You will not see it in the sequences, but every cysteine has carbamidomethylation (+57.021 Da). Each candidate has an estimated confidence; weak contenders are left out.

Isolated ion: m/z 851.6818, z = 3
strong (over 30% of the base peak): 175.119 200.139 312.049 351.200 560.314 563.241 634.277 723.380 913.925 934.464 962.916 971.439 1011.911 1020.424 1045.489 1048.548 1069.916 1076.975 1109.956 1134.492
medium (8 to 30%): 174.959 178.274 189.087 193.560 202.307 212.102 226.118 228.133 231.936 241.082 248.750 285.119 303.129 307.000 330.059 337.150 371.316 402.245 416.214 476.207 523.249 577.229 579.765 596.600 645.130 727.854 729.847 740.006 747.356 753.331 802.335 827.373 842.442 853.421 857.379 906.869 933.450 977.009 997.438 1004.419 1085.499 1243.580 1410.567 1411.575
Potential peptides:
1. STNLDLDQRS[+79.9663]MS[+79.9663]PSNIASGEDR (0.98)
Molecular formula: C94H159N31O46P2S
Theoretical neutral mass: 2552.0251 Da
Error: -0.6 ppm
Share of listed intensity explained: 38%
Bonds covered: 10 of 21
Residues whose order the peaks leave open: S1-T2, L6-S12, P13-N15, G19-D21
Peak labels: y(1)+ at 175.119, b(2)+ at 189.087, b(3)-H2O+ at 285.119, b(3)+ at 303.129, b(4)+ at 416.214, y(4)+ at 476.207, y(10)++ at 523.249, y(5)+ at 563.241, y(6)+ at 634.277, y(7)+ at 747.356, y(17)-H3PO4++ at 962.916, y(17)++ at 1011.911, y(18)-H3PO4++ at 1020.424, y(10)+ at 1045.489, y(19)-H3PO4++ at 1076.975, b(11)-H3PO4+ at 1243.580, b(12)-H3PO4+ at 1410.567, b(12)-H3PO4+ M+1 at 1411.575

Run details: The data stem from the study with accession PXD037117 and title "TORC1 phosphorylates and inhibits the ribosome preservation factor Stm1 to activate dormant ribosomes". Species listed for the study: Saccharomyces cerevisiae and Homo sapiens. Conditions of this sample: extract: phosphopeptides (Fe(III)-IMAC enrichment). Instrument used: Orbitrap Fusion Lumos.